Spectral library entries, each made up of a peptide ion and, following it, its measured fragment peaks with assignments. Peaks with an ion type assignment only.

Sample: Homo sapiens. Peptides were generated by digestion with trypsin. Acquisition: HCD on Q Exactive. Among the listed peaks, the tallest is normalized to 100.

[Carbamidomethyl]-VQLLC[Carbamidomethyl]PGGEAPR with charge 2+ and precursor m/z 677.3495
129.102	100	a(1)+
133.043	7	immonium C(cam)
175.118	10	y(1)+
242.150	4	internal QL
257.161	7	a(2)+
272.172	5	y(2)+
285.155	66	b(2)+
343.208	7	y(3)+
398.240	39	b(3)+
511.326	7	b(4)+
590.294	4	y(11)-H2O++
683.347	52	y(7)+
843.376	37	y(8)+
956.461	38	y(9)+
1069.545	47	y(10)+
1180.582	6	y(11)-NH3+
1197.601	8	y(11)+
Probability correct: 0.85